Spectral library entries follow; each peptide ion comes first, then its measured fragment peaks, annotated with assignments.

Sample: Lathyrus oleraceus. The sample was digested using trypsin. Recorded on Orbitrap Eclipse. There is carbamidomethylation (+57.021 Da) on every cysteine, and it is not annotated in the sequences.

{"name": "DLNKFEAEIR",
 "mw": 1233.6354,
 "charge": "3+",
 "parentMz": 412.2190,
 "MZ": [201.124,764.393,288.204,617.326,488.283,129.102,209.092,175.119,417.246,120.081,226.119,451.741,599.315,243.146,183.113,495.257,271.177,446.749,390.214,141.102,86.096,728.372,399.236,184.108,503.770,156.102,373.188,158.092,102.055,198.124,229.119,286.155,355.177,486.253,747.368,372.203,486.745,477.739,471.258,258.161,360.990,746.384,138.091,136.076,201.088,211.108,295.669,277.119,438.235,208.108,231.149,173.092,519.257,225.134,362.219,197.129,88.039,345.192,892.486,348.156,394.210,359.010,356.161,155.082],
 "y": [1.00,0.73,0.49,0.43,0.42,0.30,0.22,0.22,0.20,0.19,0.15,0.15,0.13,0.11,0.09,0.08,0.07,0.07,0.07,0.07,0.06,0.06,0.06,0.06,0.05,0.05,0.05,0.05,0.05,0.05,0.05,0.04,0.04,0.04,0.03,0.03,0.03,0.03,0.03,0.03,0.03,0.03,0.03,0.03,0.03,0.03,0.03,0.03,0.03,0.03,0.03,0.02,0.02,0.02,0.02,0.02,0.02,0.02,0.02,0.02,0.02,0.02,0.02,0.02],
 "label": ["a2","y6","y2","y5","y4","","","y1","y3","imm F","","","y5-H2O","NK internal","","y8-NH3++","y2-NH3","y7++","NKF internal","","imm L/I","","y3-H2O","","y8++","","","y1-NH3","imm E","","b2","","","","b6","","","","b4","","","y6-H2O","","","EA internal","b2-H2O","","FE internal","y7-NH3++","","","EA-CO internal","NKFE internal","","","","a1","","y7","FEA internal","","","",""]}
Reliability: 0.99

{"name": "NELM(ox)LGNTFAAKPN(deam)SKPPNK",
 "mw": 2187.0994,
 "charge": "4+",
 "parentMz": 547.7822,
 "MZ": [882.469,455.263,129.102,120.081,576.825,216.098,670.389,244.093,786.414,650.359,504.213,180.102,441.740,357.177,200.139,842.956,853.431,261.127,226.083,740.354,777.907,611.306,327.167,400.155,785.413,215.139,864.459,754.365,700.883,233.132,777.409,428.214,834.445,881.483,221.129,505.785,541.304,865.451,301.228,372.162,358.209,757.903,199.071,197.128,437.251,833.951,171.076,617.297,169.133,243.135,181.061,722.359,444.249,335.698,1081.599,1010.564,185.056,889.409,147.113,136.075,576.330,320.161,438.239,329.223],
 "y": [1.00,0.70,0.68,0.33,0.31,0.29,0.27,0.25,0.24,0.23,0.19,0.18,0.18,0.17,0.17,0.17,0.16,0.16,0.15,0.15,0.13,0.12,0.12,0.12,0.12,0.11,0.11,0.11,0.11,0.11,0.10,0.10,0.09,0.09,0.09,0.08,0.08,0.08,0.08,0.08,0.07,0.07,0.07,0.07,0.06,0.06,0.06,0.05,0.05,0.05,0.05,0.05,0.05,0.05,0.05,0.05,0.05,0.05,0.05,0.04,0.04,0.04,0.04,0.04],
 "label": ["y8","y4","y1-H2O","imm F","y11++","a2","y6","b2","y15++","y12++","b4","","y8++","b3","AK internal","y16++","","LM(ox) internal","b2-H2O","","y15-NH3++","","","","y7","EL-CO internal","y8-H2O","","y13++","LM(ox)-CO internal","y15-H2O++","KPN(deam)S internal","y16-NH3++","","","y9++","y10++","y8-NH3","","","y3","y14++","","","y4-H2O","y16-H2O++","","b5","","EL internal","","","","y6++","y10","y9","","b8","y1","","","TFA internal","y4-NH3",""]}
Reliability: 0.99

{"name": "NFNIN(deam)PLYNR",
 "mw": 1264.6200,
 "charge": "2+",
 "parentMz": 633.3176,
 "MZ": [662.363,234.124,1004.517,777.390,262.119,120.081,890.473,376.162,1051.514,187.144,217.097,245.092,129.102,645.336,359.135,1161.571,1152.560,175.119,987.488,452.226,215.139,175.086,200.139,136.075,130.065,342.109,787.374,289.162,142.122,489.245,1162.557,565.310,900.459,1034.487,500.216,343.162,937.473,331.685,147.113,143.118,581.290,358.155,767.368,569.220,1050.517,936.471,554.234,766.368,587.252,1015.486,244.130,228.135,760.363,651.344,294.182,576.785,330.181,435.201,444.224,616.295,201.123,341.126,385.189,226.119],
 "y": [1.00,0.29,0.26,0.23,0.23,0.16,0.12,0.12,0.07,0.06,0.05,0.05,0.05,0.05,0.05,0.04,0.04,0.04,0.04,0.04,0.04,0.04,0.03,0.03,0.03,0.03,0.03,0.02,0.02,0.02,0.02,0.02,0.02,0.02,0.02,0.02,0.02,0.02,0.02,0.02,0.02,0.02,0.02,0.02,0.02,0.02,0.01,0.01,0.01,0.01,0.01,0.01,0.01,0.01,0.01,0.01,0.01,0.01,0.01,0.01,0.01,0.01,0.01,0.01],
 "label": ["y5","a2","y8","y6","b2","imm F","y7","b3","","","","b2-NH3","","y5-NH3","b3-NH3","","","y1","y8-NH3","y3","","","NI-CO internal","imm Y","","","","y2","","b4","","y4","","","","NIN(deam) internal","","y5++","","","","b3-H2O","","","","","","","b5-NH3","","","NI internal","y6-NH3","","","","","y3-NH3","","","","","",""]}
Reliability: 0.99

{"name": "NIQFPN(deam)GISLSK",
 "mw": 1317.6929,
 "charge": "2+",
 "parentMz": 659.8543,
 "MZ": [816.447,200.139,356.194,963.514,719.394,604.367,228.135,985.543,1074.547,408.728,886.472,758.417,306.161,434.262,798.436,248.140,1091.575,334.155,1073.563,120.081,537.286,183.113,173.128,503.264,289.134,276.134,101.071,136.076,339.168,1132.607,129.102,945.499,231.113,687.379,155.118,688.352,383.193,558.336,234.145,641.258,583.310,245.162,709.351,147.113,242.150,810.401,565.299,607.827,650.845,230.129,470.223,417.216,159.092,673.383,322.140,399.203,869.446,670.342,702.372,201.123,927.479,175.119,555.314,347.229],
 "y": [1.00,0.60,0.30,0.24,0.23,0.17,0.17,0.16,0.16,0.14,0.13,0.13,0.11,0.10,0.09,0.08,0.08,0.08,0.07,0.06,0.06,0.06,0.06,0.06,0.06,0.06,0.06,0.06,0.05,0.05,0.05,0.05,0.05,0.05,0.05,0.04,0.04,0.04,0.04,0.04,0.04,0.04,0.03,0.03,0.03,0.03,0.03,0.03,0.03,0.03,0.03,0.03,0.03,0.03,0.03,0.03,0.03,0.02,0.02,0.02,0.02,0.02,0.02,0.02],
 "label": ["y8","a2","b3","y9","y7","y6","b2","","y10-NH3","y8++","","","","y4","y8-H2O","QF-CO internal","y10","","y10-H2O","imm F","y10-H2O++","IS-H2O internal","IS-CO internal","b4","","QF internal","imm Q","","b3-NH3","","y1-H2O","y9-H2O","","","","","PN(deam)GI internal","","y2","","PN(deam)GISL internal","","","y1","IQ internal","","","","p-H2O++","","PN(deam)GIS internal","","","","","","","","y7-NH3","IS internal","","","","y3"]}
Reliability: 0.99

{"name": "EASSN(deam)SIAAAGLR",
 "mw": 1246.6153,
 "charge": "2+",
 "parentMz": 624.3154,
 "MZ": [558.336,873.479,671.420,487.299,960.511,1047.543,758.451,416.262,173.092,183.076,345.224,270.108,155.081,201.087,175.119,129.101,175.071,272.087,541.189,321.119,129.065,157.060,173.128,339.130,290.098,942.503,288.118,136.075,147.112,181.525,654.274,445.639,147.076,102.054,357.139,1029.521,145.097,559.200,606.324,311.137,856.449,201.123,359.120,836.459,615.310,515.263,543.241,377.132,444.207,445.438,130.086,226.155,120.080,480.759,608.267,252.099,838.439,203.067,298.137,173.078,133.042,243.135,244.167,131.081],
 "y": [1.00,0.87,0.68,0.50,0.49,0.45,0.45,0.30,0.29,0.18,0.18,0.16,0.16,0.15,0.12,0.11,0.10,0.09,0.09,0.08,0.07,0.07,0.07,0.07,0.06,0.06,0.06,0.06,0.05,0.05,0.05,0.05,0.05,0.05,0.05,0.05,0.05,0.05,0.05,0.05,0.05,0.04,0.04,0.04,0.04,0.04,0.04,0.04,0.04,0.04,0.04,0.03,0.03,0.03,0.03,0.03,0.03,0.03,0.03,0.03,0.03,0.03,0.03,0.03],
 "label": ["y6","y9","y7","y5","y10","y11","y8","y4","a2","b2-H2O","y3","b3-H2O","","b2","y1","","SS internal","SSN(deam)-H2O internal","","","AG internal","SS-H2O internal","SI-CO internal","","SSN(deam) internal","y10-H2O","b3","","","","","","SS-CO internal","a1","b4-H2O","","","b6-H2O","","","y9-NH3","SI internal","","","p-H2O++","","","SSN(deam)S internal","","","","","","y10++","","","","SN(deam) internal","","","","","",""]}
Reliability: 0.99